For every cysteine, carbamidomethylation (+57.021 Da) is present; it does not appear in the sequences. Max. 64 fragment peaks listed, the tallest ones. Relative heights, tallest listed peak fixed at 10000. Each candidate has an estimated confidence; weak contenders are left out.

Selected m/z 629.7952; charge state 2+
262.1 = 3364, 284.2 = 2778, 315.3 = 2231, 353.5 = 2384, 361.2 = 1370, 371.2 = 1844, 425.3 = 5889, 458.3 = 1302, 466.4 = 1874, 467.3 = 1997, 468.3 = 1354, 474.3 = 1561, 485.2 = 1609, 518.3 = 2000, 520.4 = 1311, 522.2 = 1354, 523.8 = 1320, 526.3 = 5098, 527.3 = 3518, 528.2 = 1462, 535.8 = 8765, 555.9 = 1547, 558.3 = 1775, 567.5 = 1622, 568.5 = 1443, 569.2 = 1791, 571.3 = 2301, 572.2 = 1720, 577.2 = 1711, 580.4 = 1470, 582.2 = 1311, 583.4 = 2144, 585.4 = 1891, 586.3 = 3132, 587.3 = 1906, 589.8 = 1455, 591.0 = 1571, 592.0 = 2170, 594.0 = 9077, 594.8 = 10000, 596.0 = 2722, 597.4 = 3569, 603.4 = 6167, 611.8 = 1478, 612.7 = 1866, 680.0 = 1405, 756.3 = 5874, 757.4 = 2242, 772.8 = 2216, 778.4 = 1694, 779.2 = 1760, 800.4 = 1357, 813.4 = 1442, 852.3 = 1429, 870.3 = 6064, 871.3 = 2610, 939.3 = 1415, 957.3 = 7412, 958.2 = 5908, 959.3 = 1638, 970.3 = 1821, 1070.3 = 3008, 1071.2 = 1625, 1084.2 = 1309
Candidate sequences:
#1 STLSNETTYSR - 0.99
Mods: none
Explained intensity: 35%
Protein's organism: Pseudomonas putida
Precursor neutral mass: 1257.576 Da
Peak annotations: 535.8 (y9 2+) | 957.3 (y8) | 870.3 (y7) | 425.3 (y3) | 756.3 (y6) | 526.3 (y4) | 262.1 (y2) | 586.3 (y10 2+) | 1070.3 (y9) | 871.3 (y7 M+1) | 757.4 (y6 M+1) | 1071.2 (y9 M+1) | 485.2 (b5-H2O) | 852.3 (y7-H2O) | 939.3 (y8-H2O) | 361.2 (a4)

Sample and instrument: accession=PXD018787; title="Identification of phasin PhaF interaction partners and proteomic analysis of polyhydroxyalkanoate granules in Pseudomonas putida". The biological source of the sample is Pseudomonas putida KT2440. The sample: strain: KT2440; material: PHA granules; medium: M63 nitrogen-limited minimal medium with 15 mM sodium octanoate; time: 24 hours; extract: glycerol gradient granule isolation. Proteins were cut into peptides with trypsin. MS2 spectra: CID, acquired on LTQ Orbitrap Velos. Low-resolution MS/MS; allow 0.5 m/z on fragment masses.